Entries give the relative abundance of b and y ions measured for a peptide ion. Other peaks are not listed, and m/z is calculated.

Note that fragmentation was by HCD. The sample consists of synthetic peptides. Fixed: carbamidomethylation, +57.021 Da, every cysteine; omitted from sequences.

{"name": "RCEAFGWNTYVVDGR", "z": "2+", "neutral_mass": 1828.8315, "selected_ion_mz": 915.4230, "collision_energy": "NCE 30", "peaks": [[175.119, 17, "y1"], [232.140, 100, "y2"], [347.167, 3, "y3"], [446.182, 7, "b3"], [517.219, 3, "b4"], [545.304, 2, "y5"], [561.743, 3, "b9++"], [664.287, 3, "b5"], [721.309, 2, "b6"], [809.415, 2, "y7"], [907.388, 32, "b7"], [923.458, 2, "y8"], [1021.431, 3, "b8"], [1109.537, 3, "y9"], [1122.479, 3, "b9"], [1166.559, 6, "y10"], [1285.542, 7, "b10"], [1313.627, 3, "y11"], [1384.610, 13, "b11"], [1483.679, 3, "b12"], [1598.706, 49, "b13"], [1673.738, 6, "y14"]]}

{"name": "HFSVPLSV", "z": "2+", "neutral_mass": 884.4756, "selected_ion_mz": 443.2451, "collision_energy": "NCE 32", "peaks": [[118.086, 33, "y1"], [205.118, 64, "y2"], [284.648, 8, "b5++"], [285.135, 48, "b2"], [372.167, 20, "b3"], [384.706, 2, "b7++"], [415.255, 4, "y4"], [471.235, 100, "b4"], [568.288, 5, "b5"], [681.372, 15, "b6"], [768.404, 2, "b7"]]}

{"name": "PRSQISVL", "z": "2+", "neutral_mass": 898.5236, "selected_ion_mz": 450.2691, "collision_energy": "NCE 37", "peaks": [[132.102, 55, "y1"], [231.170, 13, "y2"], [235.130, 18, "b4++"], [254.161, 16, "b2"], [291.672, 2, "b5++"], [335.188, 14, "b6++"], [341.193, 10, "b3"], [469.252, 100, "b4"], [582.336, 27, "b5"], [669.368, 69, "b6"], [768.436, 16, "b7"]]}

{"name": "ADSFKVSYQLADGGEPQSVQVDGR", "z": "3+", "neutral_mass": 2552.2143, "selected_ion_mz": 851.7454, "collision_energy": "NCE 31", "peaks": [[175.119, 3, "y1"], [187.071, 12, "b2"], [232.140, 42, "y2"], [274.103, 4, "b3"], [347.167, 15, "y3"], [421.172, 3, "b4"], [446.236, 10, "y4"], [449.719, 1, "b8++"], [493.257, 38, "y9++"], [513.748, 4, "b9++"], [549.267, 5, "b5"], [570.290, 3, "b10++"], [574.294, 27, "y5"], [648.335, 14, "b6"], [673.363, 11, "y6"], [735.367, 7, "b7"], [760.395, 40, "y7"], [888.453, 10, "y8"], [898.430, 6, "b8"], [985.506, 100, "y9"], [1026.489, 20, "b9"], [1114.549, 3, "y10"], [1139.573, 6, "b10"], [1140.566, 4, "y21++"], [1171.570, 6, "y11"], [1210.610, 3, "b11"], [1228.592, 11, "y12"], [1325.637, 5, "b12"], [1343.619, 11, "y13"], [1414.656, 4, "y14"], [1527.740, 1, "y15"], [1568.723, 5, "b15"]]}

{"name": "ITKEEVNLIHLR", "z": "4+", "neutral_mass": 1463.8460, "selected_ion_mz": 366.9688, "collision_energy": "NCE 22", "peaks": [[175.119, 2, "y1"], [213.135, 5, "y3++"], [269.677, 3, "y4++"], [288.203, 4, "y2"], [326.219, 2, "y5++"], [383.240, 5, "y6++"], [407.719, 3, "b7++"], [417.579, 12, "y10+++"], [425.262, 22, "y3"], [432.774, 4, "y7++"], [451.261, 100, "y11+++"], [497.296, 3, "y8++"], [538.346, 7, "y4"], [561.817, 14, "y9++"], [651.430, 1, "y5"], [765.473, 1, "y6"], [814.430, 3, "b7"]]}

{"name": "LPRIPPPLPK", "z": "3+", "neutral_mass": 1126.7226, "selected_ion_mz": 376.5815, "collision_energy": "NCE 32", "peaks": [[147.113, 13, "y1"], [184.126, 3, "b3++"], [211.144, 7, "b2"], [240.668, 7, "b4++"], [244.166, 100, "y2"], [276.181, 2, "y5++"], [289.195, 24, "b5++"], [324.708, 2, "y6++"], [337.721, 3, "b6++"], [357.250, 5, "y3"], [367.245, 39, "b3"], [386.247, 2, "b7++"], [454.302, 18, "y4"], [480.329, 69, "b4"], [507.827, 9, "y9++"], [551.355, 21, "y5"], [577.382, 2, "b5"], [648.408, 3, "y6"], [674.435, 1, "b6"], [771.488, 19, "b7"]]}